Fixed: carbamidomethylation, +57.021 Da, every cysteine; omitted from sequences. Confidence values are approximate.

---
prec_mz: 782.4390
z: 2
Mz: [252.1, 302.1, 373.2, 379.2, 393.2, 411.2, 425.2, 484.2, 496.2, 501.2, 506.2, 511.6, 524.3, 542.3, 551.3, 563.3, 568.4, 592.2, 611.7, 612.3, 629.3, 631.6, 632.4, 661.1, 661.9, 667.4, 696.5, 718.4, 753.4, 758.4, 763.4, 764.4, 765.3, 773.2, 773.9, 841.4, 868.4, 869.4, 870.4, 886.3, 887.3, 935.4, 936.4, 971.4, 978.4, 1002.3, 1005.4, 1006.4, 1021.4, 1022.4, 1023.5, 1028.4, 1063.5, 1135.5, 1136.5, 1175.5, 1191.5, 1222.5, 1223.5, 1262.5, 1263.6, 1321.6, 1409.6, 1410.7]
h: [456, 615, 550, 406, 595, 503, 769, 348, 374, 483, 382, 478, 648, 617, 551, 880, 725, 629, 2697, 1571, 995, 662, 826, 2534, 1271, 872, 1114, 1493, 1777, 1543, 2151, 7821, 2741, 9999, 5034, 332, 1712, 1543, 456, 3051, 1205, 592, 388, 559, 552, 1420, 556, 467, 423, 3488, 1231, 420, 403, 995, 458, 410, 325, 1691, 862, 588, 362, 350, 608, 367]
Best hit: ELVSLK[+8.0142]QEQQAFK[+8.0142] (confidence 0.99)
Elemental formula: C57[13C]12H114N14[15N]4O22
Calculated mass: 1562.8639 Da
Precursor mass error: -0.3 ppm
From protein: Cytoskeleton-associated protein 4 (CKAP4, Q07065)
Taxon: Homo sapiens
Observed mass: 1562.863 Da
Stretches of unproven order: none
Explained peaks:
ion	m/z
precursor-H2O^2	773.2
y8	1022.4
y7	886.3
y10^2	611.7
y7-H2O	868.4
y10	1222.5
y6	758.4
y12^2	718.4
y8 iso1	1023.5
y7 iso1	887.3
y5	629.3
y9	1135.5
y10 iso1	1223.5
y9^2	568.4
b5-H2O	524.3
b5	542.3
y2	302.1
b12	1409.6
b8	935.4
b11	1262.5
y8-NH3	1005.4
y3	373.2
b4-H2O	411.2
y4	501.2
y9 iso1	1136.5
b9	1063.5
b8 iso1	936.4
b12 iso1	1410.7
b11 iso1	1263.6
y11	1321.6
y4-NH3	484.2
b10	1191.5

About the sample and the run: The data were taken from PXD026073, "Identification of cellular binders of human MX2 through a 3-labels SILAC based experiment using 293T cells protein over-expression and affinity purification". The sample was sourced from Homo sapiens. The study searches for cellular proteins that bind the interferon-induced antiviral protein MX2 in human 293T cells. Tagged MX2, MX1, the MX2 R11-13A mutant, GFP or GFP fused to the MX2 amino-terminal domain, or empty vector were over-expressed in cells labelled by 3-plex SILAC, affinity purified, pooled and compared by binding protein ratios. The proteins were cleaved with trypsin. Mass spectrometer used: LTQ Orbitrap Velos. Fragment masses are of low resolution, good to about 0.5 m/z.